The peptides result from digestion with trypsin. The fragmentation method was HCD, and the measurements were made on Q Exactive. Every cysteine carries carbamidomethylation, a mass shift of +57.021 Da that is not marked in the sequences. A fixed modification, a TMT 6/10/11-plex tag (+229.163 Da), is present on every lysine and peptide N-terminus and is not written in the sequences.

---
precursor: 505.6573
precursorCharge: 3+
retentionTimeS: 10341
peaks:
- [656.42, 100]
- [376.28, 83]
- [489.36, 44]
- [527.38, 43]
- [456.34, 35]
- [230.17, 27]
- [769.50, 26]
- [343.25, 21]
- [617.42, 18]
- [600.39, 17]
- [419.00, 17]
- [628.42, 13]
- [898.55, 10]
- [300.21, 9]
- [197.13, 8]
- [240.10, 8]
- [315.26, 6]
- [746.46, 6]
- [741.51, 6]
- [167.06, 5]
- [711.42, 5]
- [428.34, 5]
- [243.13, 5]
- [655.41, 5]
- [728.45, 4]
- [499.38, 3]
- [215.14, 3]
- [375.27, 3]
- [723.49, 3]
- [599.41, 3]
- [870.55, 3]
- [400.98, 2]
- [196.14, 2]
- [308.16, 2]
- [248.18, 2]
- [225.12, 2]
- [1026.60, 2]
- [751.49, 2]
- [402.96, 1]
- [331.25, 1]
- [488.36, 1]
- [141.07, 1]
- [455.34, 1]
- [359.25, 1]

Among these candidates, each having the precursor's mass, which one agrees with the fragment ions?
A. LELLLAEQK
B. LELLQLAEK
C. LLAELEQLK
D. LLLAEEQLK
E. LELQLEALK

Candidate C: LLAELEQLK. Matched b and y ions by option: 2 for A, 2 for B, 11 for C, 9 for D and 4 for E.

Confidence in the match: near certain
Ions assigned:
* 215.14 = internal-EL-CO
* 225.12 = internal-EL-H2O
* 230.17 = tag ion
* 243.13 = internal-EL
* 315.26 = a1
* 343.25 = b1
* 359.25 = y1-NH3
* 376.28 = y1
* 428.34 = a2
* 456.34 = b2
* 489.36 = y2
* 499.38 = a3
* 527.38 = b3
* 599.41 = y3-H2O
* 600.39 = y3-NH3
* 617.42 = y3
* 628.42 = a4
* 656.42 = b4
* 728.45 = y4-H2O
* 741.51 = a5
* 746.46 = y4
* 751.49 = b5-H2O
* 769.50 = b5
* 870.55 = a6
* 898.55 = b6
* 1026.60 = b7